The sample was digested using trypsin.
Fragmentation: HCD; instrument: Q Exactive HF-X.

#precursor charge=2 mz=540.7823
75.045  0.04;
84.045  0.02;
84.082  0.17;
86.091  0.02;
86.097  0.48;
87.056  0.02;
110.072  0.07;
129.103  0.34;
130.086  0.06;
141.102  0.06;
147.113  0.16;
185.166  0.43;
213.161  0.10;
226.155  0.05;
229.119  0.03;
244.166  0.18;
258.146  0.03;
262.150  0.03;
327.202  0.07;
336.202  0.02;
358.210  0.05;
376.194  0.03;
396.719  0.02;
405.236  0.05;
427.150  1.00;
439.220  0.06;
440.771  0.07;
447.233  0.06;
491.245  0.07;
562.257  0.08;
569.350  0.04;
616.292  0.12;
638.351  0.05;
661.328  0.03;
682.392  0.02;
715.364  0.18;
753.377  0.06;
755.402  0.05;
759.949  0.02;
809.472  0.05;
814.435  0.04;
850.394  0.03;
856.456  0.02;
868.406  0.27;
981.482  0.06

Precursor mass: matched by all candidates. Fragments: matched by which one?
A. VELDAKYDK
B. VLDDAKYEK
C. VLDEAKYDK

Answer: B
Matches (b and y ions) = 4 for A, 8 for B and 6 for C.

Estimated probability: 99%
Interpreted peaks: 147.113 is y1+ +K, 439.220 is y3+ +YE, 638.351 is y5+ +AK, 753.377 is y6+ +D, 868.406 is y7+ +D, 981.482 is y8+ +L, 491.245 is y8++, 213.161 is b2+ +VL, 129.103 is y1-H2O+, 130.086 is y1-NH3+, 258.146 is y2-H2O+, 850.394 is y7-H2O+, 185.166 is a2+, 84.045 is imm(E-H2O), 84.082 is imm(K-NH3), 86.097 is imm(L/I)